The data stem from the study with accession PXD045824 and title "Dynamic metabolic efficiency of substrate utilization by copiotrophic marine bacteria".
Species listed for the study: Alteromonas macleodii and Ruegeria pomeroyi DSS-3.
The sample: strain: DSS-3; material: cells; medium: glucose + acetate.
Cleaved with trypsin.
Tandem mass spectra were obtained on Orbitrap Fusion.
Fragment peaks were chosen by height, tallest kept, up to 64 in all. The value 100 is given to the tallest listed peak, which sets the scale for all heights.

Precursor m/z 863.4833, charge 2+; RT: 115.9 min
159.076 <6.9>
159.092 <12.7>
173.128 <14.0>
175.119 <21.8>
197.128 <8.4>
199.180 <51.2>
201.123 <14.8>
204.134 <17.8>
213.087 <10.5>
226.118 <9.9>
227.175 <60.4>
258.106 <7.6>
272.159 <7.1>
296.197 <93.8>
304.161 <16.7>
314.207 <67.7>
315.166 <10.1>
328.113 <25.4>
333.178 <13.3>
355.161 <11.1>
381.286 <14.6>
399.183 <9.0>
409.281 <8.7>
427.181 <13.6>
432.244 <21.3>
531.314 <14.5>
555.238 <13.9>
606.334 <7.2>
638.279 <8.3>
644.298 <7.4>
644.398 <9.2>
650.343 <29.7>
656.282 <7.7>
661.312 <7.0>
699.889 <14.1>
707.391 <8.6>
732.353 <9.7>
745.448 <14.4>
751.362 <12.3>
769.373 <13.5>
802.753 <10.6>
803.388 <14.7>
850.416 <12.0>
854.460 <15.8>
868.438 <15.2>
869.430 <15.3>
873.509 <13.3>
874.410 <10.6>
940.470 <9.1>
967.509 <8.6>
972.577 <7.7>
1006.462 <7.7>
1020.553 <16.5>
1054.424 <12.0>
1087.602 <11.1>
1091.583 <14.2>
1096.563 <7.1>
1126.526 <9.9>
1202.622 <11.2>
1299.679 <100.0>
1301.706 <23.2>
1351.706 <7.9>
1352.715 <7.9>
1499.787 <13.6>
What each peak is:
| m/z | ion |
|---|---|
| 173.13 | int. LS-CO |
| 199.18 | a2 |
| 201.12 | int. LS |
| 204.13 | y2 |
| 213.09 | int. PD |
| 227.18 | b2 |
| 296.20 | b3-H2O |
| 314.21 | b3 |
| 315.17 | y3-H2O |
| 328.11 | int. PDD |
| 333.18 | y3 |
| 409.28 | b4-H2O |
| 427.18 | int. PDDV |
| 432.24 | y4 |
| 531.31 | y5 |
| 555.24 | int. PDDVQ |
| 644.40 | y6 |
| 650.34 | y12++ |
| 745.45 | y7 |
| 873.51 | y8 |
| 972.58 | y9 |
| 1087.60 | y10 |
| 1202.62 | y11 |
| 1299.68 | y12 |
| 1499.79 | y14 |
Match: LLSLPDDVQTLVVEGK
Match probability: 99%
Modifications: none | Calculated monoisotopic mass: 1724.9560 Da | Precursor mass error: -2.3 ppm | Explained intensity: 60% | Bond coverage: 13 of 15 | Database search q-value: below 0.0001 | From protein: Chromosome partitioning protein parB (parB, Q5LWG0) | Taxon: Ruegeria pomeroyi | Measured neutral mass: 1724.952 Da | Residues whose order the peaks leave open: G15-K16